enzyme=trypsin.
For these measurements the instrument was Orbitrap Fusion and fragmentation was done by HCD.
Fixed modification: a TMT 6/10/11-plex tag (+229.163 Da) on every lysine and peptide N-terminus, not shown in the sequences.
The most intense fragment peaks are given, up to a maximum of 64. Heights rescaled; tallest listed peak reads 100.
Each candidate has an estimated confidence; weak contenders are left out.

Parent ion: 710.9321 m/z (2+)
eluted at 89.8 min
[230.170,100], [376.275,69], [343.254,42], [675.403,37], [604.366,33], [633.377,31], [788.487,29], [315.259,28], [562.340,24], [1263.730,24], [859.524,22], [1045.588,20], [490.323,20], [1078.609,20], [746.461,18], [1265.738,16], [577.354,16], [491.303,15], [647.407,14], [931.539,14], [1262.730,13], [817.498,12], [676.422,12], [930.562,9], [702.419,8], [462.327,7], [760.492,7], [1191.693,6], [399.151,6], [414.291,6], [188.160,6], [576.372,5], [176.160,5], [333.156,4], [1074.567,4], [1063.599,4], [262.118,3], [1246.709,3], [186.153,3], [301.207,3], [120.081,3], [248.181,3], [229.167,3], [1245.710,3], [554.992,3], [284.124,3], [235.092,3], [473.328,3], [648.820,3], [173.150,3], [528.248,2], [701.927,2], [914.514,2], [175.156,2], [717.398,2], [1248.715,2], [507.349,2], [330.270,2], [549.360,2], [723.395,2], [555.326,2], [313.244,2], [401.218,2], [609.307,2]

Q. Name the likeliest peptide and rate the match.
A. {"LFNALAADK": 0.99}

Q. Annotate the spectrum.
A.
ion	m/z
immonium F	120.081
tag ion	230.170
internal FN	262.118
a1	315.259
internal FNA	333.156
b1	343.254
y1	376.275
a2	462.327
b2	490.323
y2	491.303
y3	562.340
a3	576.372
b3	604.366
y4	633.377
a4	647.407
b4	675.403
precursor-H2O 2+	701.927
precursor-NH3 2+	702.419
y5	746.461
a5	760.492
b5	788.487
y6	817.498
b6	859.524
y7-NH3	914.514
b7	930.562
y7	931.539
b8	1045.588
y8	1078.609

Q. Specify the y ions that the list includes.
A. y1, y2, y3, y4, y5, y6, y7 and y8.

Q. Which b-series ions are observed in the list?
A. b1, b2, b3, b4, b5, b6, b7 and b8.